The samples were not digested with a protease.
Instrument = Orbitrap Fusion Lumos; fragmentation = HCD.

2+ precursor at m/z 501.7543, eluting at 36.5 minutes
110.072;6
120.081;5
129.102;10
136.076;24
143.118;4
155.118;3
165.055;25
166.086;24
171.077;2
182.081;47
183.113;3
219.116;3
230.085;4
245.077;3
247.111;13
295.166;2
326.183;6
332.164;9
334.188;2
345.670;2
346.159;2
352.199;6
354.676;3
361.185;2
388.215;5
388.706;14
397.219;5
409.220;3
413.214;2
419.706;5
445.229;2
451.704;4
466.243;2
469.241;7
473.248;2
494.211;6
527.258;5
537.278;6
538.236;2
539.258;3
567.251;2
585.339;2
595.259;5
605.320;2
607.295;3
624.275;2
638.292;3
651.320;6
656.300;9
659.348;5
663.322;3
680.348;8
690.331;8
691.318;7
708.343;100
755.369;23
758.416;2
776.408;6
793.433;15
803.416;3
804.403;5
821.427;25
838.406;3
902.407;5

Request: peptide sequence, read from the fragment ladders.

Since the precursor at m/z 501.7543 has charge 2+, its neutral mass is 1001.494 Da.

b ions read from the N-terminal end; the starting point is a proton (1.007):
b ion 352.199: +351.192 = a stretch that the mass alone does not identify
b ion 409.220: +57.021 = G
b ion 466.243: +57.023 = G
b ion 537.278: +71.035 = A
b ion 651.320: +114.042 = N
b ion 708.343: +57.023 = G
b ion 821.427: +113.084 = L/I
MH+ minus water minus the last b ion: 163.06 = Y

What the steps support is [gap 351.192]GGANGLY; they leave the rest open. Mass does not tell L from I, so L stands for either.

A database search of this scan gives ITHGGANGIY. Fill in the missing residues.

351.192 Da is ITH, whose residues add up to 351.191.
Total: 1001.493 Da calculated, 1001.494 Da from the precursor.

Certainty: firm, 99%
Fragment matches: 110.072 is immonium H, 136.076 is immonium Y, 182.081 is y1, 295.166 is y2, 334.188 is b3-18, 345.670 is b8-18^2, 346.159 is b8-17^2, 352.199 is b3, 354.676 is b8^2, 409.220 is b4, 466.243 is b5, 537.278 is b6, 651.320 is b7, 680.348 is a8, 690.331 is b8-18, 691.318 is b8-17, 708.343 is b8, 793.433 is a9, 803.416 is b9-18, 804.403 is b9-17, 821.427 is b9
Likely co-fragmented peptide: VM[Oxidation]VENSHGL, charge 2, m/z 501.24; its peaks: 247.111 is b2, 326.183 is y3, 413.214 is y4, 527.258 is y5, 656.300 is y6, 755.369 is y7, 902.407 is y8